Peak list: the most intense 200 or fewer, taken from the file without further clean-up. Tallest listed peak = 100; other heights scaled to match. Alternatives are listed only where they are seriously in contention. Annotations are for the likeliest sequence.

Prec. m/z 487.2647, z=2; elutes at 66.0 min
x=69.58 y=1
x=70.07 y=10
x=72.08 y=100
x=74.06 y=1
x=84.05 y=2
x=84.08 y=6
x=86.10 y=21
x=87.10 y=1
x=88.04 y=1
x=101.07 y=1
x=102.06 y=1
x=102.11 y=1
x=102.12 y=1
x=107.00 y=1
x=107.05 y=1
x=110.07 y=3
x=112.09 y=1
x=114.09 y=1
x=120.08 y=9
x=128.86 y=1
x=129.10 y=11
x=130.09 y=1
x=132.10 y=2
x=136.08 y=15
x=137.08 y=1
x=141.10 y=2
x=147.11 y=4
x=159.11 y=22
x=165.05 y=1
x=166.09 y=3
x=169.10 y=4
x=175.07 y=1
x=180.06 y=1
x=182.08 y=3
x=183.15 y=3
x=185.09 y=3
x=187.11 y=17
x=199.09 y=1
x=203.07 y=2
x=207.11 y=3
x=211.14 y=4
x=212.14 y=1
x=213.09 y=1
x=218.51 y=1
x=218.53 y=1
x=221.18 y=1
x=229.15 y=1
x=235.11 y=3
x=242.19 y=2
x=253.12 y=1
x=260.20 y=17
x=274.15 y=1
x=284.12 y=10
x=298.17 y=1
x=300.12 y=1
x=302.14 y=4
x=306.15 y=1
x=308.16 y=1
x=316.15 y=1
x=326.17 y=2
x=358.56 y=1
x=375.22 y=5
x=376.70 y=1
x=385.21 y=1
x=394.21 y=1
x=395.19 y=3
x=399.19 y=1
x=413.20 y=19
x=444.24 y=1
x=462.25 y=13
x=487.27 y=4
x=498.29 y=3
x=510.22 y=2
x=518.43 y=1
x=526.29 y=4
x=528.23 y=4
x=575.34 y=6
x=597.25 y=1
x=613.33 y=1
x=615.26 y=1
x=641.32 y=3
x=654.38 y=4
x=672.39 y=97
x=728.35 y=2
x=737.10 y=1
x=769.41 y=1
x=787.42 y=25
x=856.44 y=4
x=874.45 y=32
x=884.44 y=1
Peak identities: 147.11 -> y(1), 260.20 -> y(2), 375.22 -> y(3), 462.25 -> y(4), 575.34 -> y(5), 672.39 -> y(6), 787.42 -> y(7), 394.21 -> y(7) 2+, 874.45 -> y(8), 187.11 -> b(2), 302.14 -> b(3), 399.19 -> b(4), 129.10 -> y(1)-H2O, 130.09 -> y(1)-NH3, 242.19 -> y(2)-H2O, 444.24 -> y(4)-H2O, 654.38 -> y(6)-H2O, 769.41 -> y(7)-H2O, 385.21 -> y(7)-H2O 2+, 856.44 -> y(8)-H2O, 169.10 -> b(2)-H2O, 284.12 -> b(3)-H2O, 159.11 -> a(2), 487.27 -> prec 2+, 175.07 -> internal SD-CO, 183.15 -> internal PL-CO, 185.09 -> internal DP-CO, 203.07 -> internal SD, 211.14 -> internal PL, 213.09 -> internal DP, 298.17 -> internal PLS, 300.12 -> internal SDP, 316.15 -> internal LSD, 326.17 -> internal DPL, 413.20 -> internal SDPL, 526.29 -> internal PLSDL, 70.07 -> Imm-P, 72.08 -> Imm-V, 84.08 -> Imm-K-NH3, 86.10 -> Imm-L/I, 88.04 -> Imm-D, 87.10 -> Imm-L/I isotope
Peptide matches:
1. VSDPLSDLK: very high, 99%
PTMs: none | Molecular formula: C42H72N10O16 | Share of listed intensity explained: 84% | Backbone bonds with an ion: 8 of 8 | Order not shown by the fragments: none

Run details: Sampled organism(s): Homo sapiens. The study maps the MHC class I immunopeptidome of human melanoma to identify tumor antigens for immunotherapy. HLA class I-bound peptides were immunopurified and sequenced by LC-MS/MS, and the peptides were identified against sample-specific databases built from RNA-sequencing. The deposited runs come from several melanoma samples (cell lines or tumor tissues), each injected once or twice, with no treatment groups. Sample conditions: extract: MHC class I immunoprecipitated peptides. Protease digestion: not performed. Acquired on orbitrap.